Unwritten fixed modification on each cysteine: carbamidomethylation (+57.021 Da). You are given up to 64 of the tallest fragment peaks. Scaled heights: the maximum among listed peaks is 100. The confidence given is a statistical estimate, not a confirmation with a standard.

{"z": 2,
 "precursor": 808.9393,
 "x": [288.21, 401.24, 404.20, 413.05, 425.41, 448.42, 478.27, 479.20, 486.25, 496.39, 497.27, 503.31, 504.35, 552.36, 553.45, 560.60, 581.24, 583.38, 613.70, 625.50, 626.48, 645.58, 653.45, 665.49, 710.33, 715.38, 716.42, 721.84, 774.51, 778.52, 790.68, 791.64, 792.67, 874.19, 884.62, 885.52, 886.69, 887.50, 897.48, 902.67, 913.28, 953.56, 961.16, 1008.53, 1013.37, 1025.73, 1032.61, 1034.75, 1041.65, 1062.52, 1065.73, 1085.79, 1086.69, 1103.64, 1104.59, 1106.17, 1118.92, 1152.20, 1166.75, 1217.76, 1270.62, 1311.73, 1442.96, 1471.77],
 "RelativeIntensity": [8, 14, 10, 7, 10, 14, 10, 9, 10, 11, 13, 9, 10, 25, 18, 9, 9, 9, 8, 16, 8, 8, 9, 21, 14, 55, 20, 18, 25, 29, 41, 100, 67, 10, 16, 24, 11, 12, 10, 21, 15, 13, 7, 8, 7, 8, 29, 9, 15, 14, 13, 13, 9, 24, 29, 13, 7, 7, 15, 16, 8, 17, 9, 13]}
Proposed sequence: SSILIAM[+15.9949]AVYTYLR (99%)
Chemical formula: C74H121N17O21S
Theoretical neutral mass: 1615.8644 Da
Bonds covered: 9 of 13
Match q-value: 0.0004
Precursor neutral mass: 1615.864 Da
Order not fixed by the main ion series: A8-V9, Y12-R14
Assignments:
715.38 → y5
1032.61 → y8
552.36 → y4
885.52 → y7
1103.64 → y9
902.67 → b9
665.49 → y11^2+
716.42 → y5 M+1
1311.73 → b12-18 or y11-18
884.62 → b9-18
1166.75 → b11
401.24 → b4
1065.73 → b10
886.69 → y7 M+1
496.39 → b5-18
1442.96 → y12

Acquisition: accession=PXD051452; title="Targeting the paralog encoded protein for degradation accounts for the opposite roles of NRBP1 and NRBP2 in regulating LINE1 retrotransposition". Species: Homo sapiens. Recorded for this sample: strain: MCF-7; material: cells; extract: immunoprecipitate, in-gel trypsin digest. Digestion was done with trypsin. Fragment tolerance: 0.5 m/z.